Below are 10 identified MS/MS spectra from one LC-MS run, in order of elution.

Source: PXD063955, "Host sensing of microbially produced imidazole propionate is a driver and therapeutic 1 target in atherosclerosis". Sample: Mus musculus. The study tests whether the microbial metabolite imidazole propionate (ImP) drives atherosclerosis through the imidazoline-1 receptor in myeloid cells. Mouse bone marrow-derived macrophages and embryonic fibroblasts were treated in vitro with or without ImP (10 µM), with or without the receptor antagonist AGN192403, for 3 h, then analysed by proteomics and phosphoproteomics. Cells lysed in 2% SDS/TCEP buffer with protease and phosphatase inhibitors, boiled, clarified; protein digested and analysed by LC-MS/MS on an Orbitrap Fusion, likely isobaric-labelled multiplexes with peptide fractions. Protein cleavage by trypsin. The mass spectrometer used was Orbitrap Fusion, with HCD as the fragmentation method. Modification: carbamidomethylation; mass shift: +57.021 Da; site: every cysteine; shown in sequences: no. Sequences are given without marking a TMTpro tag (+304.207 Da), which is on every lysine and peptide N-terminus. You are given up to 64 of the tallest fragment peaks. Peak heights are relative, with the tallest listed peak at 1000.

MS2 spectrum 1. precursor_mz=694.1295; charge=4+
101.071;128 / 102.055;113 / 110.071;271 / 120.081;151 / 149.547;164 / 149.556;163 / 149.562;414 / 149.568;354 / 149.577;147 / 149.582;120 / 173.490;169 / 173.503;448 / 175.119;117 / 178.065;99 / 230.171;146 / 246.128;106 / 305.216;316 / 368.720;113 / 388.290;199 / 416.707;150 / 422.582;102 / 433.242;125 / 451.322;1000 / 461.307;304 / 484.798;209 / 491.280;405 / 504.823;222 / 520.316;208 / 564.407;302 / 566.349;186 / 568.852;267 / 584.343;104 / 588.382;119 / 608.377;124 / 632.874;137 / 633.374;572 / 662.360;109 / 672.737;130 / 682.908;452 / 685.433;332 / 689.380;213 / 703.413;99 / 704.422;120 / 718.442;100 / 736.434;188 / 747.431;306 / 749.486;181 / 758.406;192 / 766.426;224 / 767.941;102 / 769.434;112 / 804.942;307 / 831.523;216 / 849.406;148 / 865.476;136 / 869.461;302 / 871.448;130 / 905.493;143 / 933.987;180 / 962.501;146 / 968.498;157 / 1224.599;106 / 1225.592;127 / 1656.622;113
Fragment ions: 101.07 Q immonium, 102.06 E immonium, 305.22 intact tag, 451.32 y1, 504.82 b4^2+, 564.41 y2, 568.85 b5^2+, 633.37 b6^2+, 682.91 b7^2+, 747.43 b8^2+, 749.49 y4, 804.94 b9^2+, 869.46 b10^2+, 933.99 b11^2+, 968.50 b12-H2O^2+
Sequence: AAEKQEVEDEESAGQLK, probability 99%
Modifications: only the fixed ones; Formula: C100[13C]21H200N24[15N]6O42; Bonds covered: 11 of 16; Species: Mus musculus

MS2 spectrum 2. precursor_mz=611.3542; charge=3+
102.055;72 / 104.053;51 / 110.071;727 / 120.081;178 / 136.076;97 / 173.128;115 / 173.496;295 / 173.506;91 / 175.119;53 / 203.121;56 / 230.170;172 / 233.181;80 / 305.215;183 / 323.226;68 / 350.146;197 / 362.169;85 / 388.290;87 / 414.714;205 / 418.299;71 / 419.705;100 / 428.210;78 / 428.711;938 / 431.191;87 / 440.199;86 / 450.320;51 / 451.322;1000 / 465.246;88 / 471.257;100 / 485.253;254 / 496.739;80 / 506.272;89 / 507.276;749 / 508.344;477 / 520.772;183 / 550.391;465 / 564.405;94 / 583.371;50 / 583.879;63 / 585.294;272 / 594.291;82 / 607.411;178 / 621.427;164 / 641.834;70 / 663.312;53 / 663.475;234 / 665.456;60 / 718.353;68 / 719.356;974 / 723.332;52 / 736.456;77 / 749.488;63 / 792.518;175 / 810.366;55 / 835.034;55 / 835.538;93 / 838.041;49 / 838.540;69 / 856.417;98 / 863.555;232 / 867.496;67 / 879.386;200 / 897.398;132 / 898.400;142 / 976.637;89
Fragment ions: 102.06 E immonium, 110.07 H immonium, 305.22 intact tag, 350.15 internal-PDH, 419.71 b5-H2O^2+, 428.71 b5^2+, 451.32 y1, 485.25 b6^2+, 507.28 b2, 520.77 b7^2+, 550.39 y2, 585.29 b8^2+, 641.83 b9^2+, 663.31 internal-PDHLAE, 663.48 y3, 719.36 b4, 792.52 y4, 856.42 b5, 863.56 y5, 976.64 y6
Sequence: SDPDHLAELVK, probability 99%
Modifications: only the fixed ones; Formula: C69[13C]14H136N16[15N]4O25; Bonds covered: 8 of 10; Species: Mus musculus

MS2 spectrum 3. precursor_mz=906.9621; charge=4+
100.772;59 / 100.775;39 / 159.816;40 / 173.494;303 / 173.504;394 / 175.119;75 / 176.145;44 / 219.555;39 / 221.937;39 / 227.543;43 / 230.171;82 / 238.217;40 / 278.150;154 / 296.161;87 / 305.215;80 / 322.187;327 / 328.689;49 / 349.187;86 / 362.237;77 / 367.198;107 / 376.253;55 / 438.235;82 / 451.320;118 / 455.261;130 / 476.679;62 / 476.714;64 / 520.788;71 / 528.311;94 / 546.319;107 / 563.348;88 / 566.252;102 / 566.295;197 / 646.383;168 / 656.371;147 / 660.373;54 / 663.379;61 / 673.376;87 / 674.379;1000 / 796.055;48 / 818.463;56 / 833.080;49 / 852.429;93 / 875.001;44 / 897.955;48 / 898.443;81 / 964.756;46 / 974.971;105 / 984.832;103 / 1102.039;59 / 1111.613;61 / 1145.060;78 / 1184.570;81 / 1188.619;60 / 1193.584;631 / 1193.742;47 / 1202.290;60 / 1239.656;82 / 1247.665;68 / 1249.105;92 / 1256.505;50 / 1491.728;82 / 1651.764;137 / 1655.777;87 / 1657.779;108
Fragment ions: 278.15 internal-PPT-H2O, 296.16 internal-PPT, 305.22 intact tag, 362.24 b1, 367.20 internal-PPTA, 438.24 internal-PPTAA, 451.32 y1, 528.31 b3-H2O, 546.32 b3, 566.30 internal-PPTAAQ, 646.38 a4, 656.37 b4-H2O, 674.38 b4, 796.06 y19^3+, 852.43 y12^2+, 974.97 y14^2+, 1111.61 b9, 1145.06 y18^2+, 1184.57 y19-H2O^2+, 1188.62 y8, 1193.58 y19^2+, 1239.66 b10, 1249.11 y20-NH3^2+
Sequence: GPSQPPTAAQPSGPVNMEETRPEGGYFSK, probability 90%
Modifications: only the fixed ones; Formula: C146[13C]14H248N38[15N]4O51S; Bonds covered: 10 of 28; Species: Mus musculus

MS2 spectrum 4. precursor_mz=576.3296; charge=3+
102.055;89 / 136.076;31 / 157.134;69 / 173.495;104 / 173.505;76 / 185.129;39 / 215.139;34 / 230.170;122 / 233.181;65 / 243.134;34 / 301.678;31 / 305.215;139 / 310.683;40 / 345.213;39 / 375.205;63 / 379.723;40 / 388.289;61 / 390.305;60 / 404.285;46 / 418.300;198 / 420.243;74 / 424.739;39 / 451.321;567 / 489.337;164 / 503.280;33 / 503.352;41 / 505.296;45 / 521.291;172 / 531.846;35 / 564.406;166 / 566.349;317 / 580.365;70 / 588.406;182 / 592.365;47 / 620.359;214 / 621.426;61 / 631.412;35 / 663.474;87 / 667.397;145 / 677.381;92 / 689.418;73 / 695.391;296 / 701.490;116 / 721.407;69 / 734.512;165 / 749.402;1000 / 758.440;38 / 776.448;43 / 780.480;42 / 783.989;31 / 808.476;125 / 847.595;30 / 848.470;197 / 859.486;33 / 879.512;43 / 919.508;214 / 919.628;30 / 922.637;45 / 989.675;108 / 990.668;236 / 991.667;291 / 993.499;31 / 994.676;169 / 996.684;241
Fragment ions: 102.06 E immonium, 157.13 internal-AL-CO, 185.13 internal-AL, 215.14 internal-LE-CO, 243.13 internal-LE, 305.22 intact tag, 420.24 b1, 451.32 y1, 503.28 b2-H2O, 521.29 b2, 566.35 y2, 592.37 a3, 620.36 b3, 677.38 y3-H2O, 695.39 y3, 721.41 a4, 749.40 b4, 808.48 y4, 848.47 b5, 879.51 y5, 919.51 b6
Sequence: DTVEVALEDK, probability 99%
Modifications: only the fixed ones; Formula: C63[13C]14H129N13[15N]4O26; Bonds covered: 9 of 9; Species: Mus musculus
Further peaks fit a co-eluting peptide: EAALSTALSEK, 3+, precursor 576.67. Ions: 505.30 b2, 580.37 y2, 667.40 y3, 689.42 b4, 776.45 b5, 780.48 y4

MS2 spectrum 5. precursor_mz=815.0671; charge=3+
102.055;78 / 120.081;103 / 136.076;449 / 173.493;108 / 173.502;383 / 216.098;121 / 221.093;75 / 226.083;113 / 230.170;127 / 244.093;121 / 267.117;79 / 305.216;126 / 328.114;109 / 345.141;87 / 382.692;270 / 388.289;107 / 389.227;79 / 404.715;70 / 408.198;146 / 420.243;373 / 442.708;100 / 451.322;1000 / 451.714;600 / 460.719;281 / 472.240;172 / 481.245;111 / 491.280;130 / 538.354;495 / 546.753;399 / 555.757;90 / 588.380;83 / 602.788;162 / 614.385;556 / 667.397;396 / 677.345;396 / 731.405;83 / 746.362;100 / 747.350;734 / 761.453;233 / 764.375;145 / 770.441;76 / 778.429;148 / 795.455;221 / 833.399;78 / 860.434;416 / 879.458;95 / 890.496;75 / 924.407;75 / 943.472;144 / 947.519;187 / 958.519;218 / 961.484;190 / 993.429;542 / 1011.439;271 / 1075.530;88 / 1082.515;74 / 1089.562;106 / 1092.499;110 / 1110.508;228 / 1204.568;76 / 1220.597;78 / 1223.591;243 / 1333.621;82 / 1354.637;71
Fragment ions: 102.06 E immonium, 136.08 Y immonium, 305.22 intact tag, 345.14 internal-QES, 389.23 y4-H2O^2+, 451.32 y1, 491.28 b2, 538.35 y2, 667.40 y3, 677.35 b4, 746.36 b5-H2O, 764.38 b5, 778.43 y4-NH3, 795.46 y4, 924.41 b6, 958.52 y5, 993.43 b7-H2O, 1011.44 b7, 1082.52 a8, 1089.56 y6, 1092.50 b8-H2O, 1110.51 b8, 1220.60 y7, 1223.59 b9, 1354.64 b10
Sequence: ADGESCSVLMMYQESK, probability 98%
Modifications: only the fixed ones; Formula: C90[13C]14H169N21[15N]4O35S3; Bonds covered: 13 of 15; Species: Bos taurus

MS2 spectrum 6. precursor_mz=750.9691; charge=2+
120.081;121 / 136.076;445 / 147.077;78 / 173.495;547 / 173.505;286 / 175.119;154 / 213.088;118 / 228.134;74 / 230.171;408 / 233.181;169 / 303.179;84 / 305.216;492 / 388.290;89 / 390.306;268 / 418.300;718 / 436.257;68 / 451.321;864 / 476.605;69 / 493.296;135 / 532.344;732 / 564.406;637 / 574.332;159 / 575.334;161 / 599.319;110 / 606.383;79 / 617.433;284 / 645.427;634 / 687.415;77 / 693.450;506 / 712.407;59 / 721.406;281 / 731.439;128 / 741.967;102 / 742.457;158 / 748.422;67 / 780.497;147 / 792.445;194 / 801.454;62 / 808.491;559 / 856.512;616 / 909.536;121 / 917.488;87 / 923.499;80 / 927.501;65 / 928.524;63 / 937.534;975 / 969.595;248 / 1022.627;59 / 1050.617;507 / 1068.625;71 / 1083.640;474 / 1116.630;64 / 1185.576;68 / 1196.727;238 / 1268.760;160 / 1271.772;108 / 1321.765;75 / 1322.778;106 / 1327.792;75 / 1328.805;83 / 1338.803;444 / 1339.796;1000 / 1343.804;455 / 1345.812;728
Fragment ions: 136.08 Y immonium, 228.13 internal-NL, 305.22 intact tag, 390.31 a1, 418.30 b1, 451.32 y1, 532.34 b2, 564.41 y2, 617.43 a3, 645.43 b3, 693.45 y3, 741.97 precursor-H2O^2+, 742.46 precursor-NH3^2+, 780.50 a4, 808.49 b4, 856.51 y4, 909.54 a5, 937.53 b5, 969.60 y5, 1022.63 a6, 1050.62 b6, 1083.64 y6
Sequence: LNLYELK, probability 99%
Modifications: only the fixed ones; Formula: C58[13C]14H119N11[15N]4O18; Bonds covered: 6 of 6; Species: Mus musculus

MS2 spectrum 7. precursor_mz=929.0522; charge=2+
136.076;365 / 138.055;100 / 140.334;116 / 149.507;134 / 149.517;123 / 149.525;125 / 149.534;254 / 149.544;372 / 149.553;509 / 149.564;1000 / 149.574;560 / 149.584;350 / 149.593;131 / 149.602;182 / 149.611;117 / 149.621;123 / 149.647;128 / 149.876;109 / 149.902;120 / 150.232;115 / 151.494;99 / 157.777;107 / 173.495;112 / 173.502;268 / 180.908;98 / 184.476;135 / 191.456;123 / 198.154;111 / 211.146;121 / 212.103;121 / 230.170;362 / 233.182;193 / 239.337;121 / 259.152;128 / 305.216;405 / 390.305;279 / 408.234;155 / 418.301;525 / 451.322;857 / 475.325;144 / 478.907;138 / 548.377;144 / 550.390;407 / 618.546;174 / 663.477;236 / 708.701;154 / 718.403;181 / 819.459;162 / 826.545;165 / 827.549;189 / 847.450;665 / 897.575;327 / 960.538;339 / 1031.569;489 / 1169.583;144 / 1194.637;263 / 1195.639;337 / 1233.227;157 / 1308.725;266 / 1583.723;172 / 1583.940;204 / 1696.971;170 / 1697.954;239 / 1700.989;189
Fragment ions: 136.08 Y immonium, 305.22 intact tag, 390.31 a1, 418.30 b1, 451.32 y1, 475.33 b2, 550.39 y2, 663.48 y3, 718.40 b4, 819.46 a5, 826.55 y4, 847.45 b5, 897.58 y5, 960.54 b6, 1031.57 b7, 1194.64 b8, 1195.64 b8 M+1
Sequence: IGNEEIAYLVK, probability 99%
Modifications: only the fixed ones; Formula: C73[13C]14H143N15[15N]4O24; Bonds covered: 9 of 10; Species: Mus musculus

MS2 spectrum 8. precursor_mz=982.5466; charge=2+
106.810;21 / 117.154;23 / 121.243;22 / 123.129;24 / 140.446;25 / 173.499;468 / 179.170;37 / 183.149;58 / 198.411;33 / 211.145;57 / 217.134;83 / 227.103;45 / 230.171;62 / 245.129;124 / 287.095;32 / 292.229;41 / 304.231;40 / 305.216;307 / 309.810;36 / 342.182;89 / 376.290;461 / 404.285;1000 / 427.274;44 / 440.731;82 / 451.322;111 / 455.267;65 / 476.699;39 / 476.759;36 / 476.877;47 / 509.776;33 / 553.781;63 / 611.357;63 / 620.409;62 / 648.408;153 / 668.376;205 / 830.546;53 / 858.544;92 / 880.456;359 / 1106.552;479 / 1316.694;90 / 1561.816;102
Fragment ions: 183.15 internal-PI-CO, 211.15 internal-PI, 217.13 internal-PF-CO, 227.10 internal-PE, 245.13 internal-PF, 305.22 intact tag, 342.18 internal-PFP, 376.29 a1, 404.29 b1, 451.32 y1, 455.27 internal-PFPI, 553.78 y7^2+, 611.36 y2, 620.41 a3, 648.41 b3, 668.38 y3, 830.55 a5, 858.54 b5, 880.46 y5, 1106.55 y7, 1316.69 y9
Sequence: VPFPIPEPDGCK, probability 99%
Modifications: only the fixed ones; Formula: C78[13C]14H144N16[15N]4O24S; Bonds covered: 7 of 11; Species: Mus musculus

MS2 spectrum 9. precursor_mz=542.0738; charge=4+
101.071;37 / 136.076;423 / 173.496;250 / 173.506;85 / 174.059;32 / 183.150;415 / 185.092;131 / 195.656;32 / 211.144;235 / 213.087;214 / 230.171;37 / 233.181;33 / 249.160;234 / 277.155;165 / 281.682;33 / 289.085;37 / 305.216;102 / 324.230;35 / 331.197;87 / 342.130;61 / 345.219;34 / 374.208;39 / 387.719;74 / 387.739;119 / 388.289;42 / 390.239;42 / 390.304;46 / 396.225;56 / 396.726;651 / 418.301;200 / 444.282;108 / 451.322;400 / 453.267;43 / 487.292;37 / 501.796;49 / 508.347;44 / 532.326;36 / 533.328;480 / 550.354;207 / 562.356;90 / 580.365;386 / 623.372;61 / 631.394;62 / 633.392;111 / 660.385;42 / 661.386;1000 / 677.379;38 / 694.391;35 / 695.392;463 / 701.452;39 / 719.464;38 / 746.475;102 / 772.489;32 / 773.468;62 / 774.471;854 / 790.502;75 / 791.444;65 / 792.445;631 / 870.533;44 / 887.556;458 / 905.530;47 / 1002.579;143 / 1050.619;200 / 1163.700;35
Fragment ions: 101.07 Q immonium, 136.08 Y immonium, 183.15 internal-IP-CO, 185.09 internal-PD-CO, 211.14 internal-IP, 213.09 internal-PD, 249.16 internal-IY-CO, 277.16 internal-IY, 281.68 y2-H2O^2+, 305.22 intact tag, 324.23 internal-IPL, 342.13 internal-PDE, 374.21 internal-YIP, 387.72 y4-H2O^2+, 390.24 internal-LIY, 390.30 a1, 396.73 y4^2+, 418.30 b1, 451.32 y1, 453.27 y5^2+, 487.29 internal-IYIP, 501.80 y6^2+, 533.33 b2, 562.36 y2-H2O, 580.37 y2, 633.39 a3, 661.39 b3, 677.38 y3-H2O, 695.39 y3, 746.48 a4, 774.47 b4, 792.45 y4, 870.53 b5-NH3, 887.56 b5, 905.53 y5, 1002.58 y6, 1050.62 b6, 1163.70 b7
Sequence: LDQLIYIPLPDEK, probability 99%
Modifications: only the fixed ones; Formula: C89[13C]14H167N17[15N]4O28; Bonds covered: 12 of 12; Species: Mus musculus

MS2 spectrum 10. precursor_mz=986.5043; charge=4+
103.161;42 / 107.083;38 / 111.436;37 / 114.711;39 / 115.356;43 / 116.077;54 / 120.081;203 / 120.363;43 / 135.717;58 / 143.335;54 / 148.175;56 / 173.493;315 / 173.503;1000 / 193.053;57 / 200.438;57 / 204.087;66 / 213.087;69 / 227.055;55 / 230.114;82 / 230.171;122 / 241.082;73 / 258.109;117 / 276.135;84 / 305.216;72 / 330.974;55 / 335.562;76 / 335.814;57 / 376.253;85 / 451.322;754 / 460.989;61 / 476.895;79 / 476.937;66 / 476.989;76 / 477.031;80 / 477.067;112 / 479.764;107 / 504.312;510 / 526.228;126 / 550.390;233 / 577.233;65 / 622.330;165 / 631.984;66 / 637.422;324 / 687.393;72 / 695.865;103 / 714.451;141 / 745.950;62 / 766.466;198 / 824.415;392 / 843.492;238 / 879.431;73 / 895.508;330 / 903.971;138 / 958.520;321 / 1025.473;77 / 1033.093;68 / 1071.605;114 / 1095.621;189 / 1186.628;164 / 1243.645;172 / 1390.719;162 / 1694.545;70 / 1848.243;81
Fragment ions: 120.08 F immonium, 230.11 internal-QT, 258.11 internal-QE, 276.14 internal-FQ, 305.22 intact tag, 376.25 b1, 451.32 y1, 504.31 b2, 526.23 internal-PAGAND, 550.39 y2, 637.42 y3, 714.45 b4, 766.47 y4, 843.49 b5, 895.51 y5, 903.97 y15^2+, 958.52 b6, 1071.61 b7, 1095.62 y7, 1186.63 b8, 1243.65 b9, 1390.72 b10
Sequence: AQPLEDLDGFQELFQTPAGANDSVTVEESVK, probability 90%
Modifications: only the fixed ones; Formula: C161[13C]14H274N38[15N]4O60; Bonds covered: 16 of 30; Species: Mus musculus